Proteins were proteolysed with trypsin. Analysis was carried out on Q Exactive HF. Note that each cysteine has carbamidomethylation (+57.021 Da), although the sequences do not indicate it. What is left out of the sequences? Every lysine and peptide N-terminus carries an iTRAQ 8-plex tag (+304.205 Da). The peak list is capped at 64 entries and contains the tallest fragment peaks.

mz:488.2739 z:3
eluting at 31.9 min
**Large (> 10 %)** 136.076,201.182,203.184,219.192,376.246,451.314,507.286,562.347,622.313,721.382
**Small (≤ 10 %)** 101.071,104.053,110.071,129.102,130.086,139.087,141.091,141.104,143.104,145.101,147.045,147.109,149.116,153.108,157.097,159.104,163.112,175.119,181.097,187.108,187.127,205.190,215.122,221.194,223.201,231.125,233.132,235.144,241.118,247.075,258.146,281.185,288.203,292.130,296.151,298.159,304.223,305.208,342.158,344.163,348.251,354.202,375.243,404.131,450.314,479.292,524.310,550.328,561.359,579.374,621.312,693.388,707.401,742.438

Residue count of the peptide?
7 residues long.

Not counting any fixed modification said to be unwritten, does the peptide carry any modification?
No, none.

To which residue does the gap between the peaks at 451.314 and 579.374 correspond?
Gap of 128.060 observed, consistent with residue mass 128.059 for glutamine (Q).

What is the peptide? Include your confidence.
AMDVYQK (0.99)

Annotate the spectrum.
imm Q 101.071, imm M 104.053, imm Y 136.076, internal MD 247.075, intact tag 305.208, a(1) 348.251, b(1) 376.246, y(1) 451.314, a(2) 479.292, b(2) 507.286, y(2)-H2O 561.359, y(2)-NH3 562.347, y(2) 579.374, b(3) 622.313, a(4) 693.388, b(4) 721.382, y(3) 742.438

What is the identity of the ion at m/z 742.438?
The peak at m/z 742.438 is assigned to y(3), which represents the last 3 residues (YQK), charge 1+.

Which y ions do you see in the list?
y1, y2 and y3.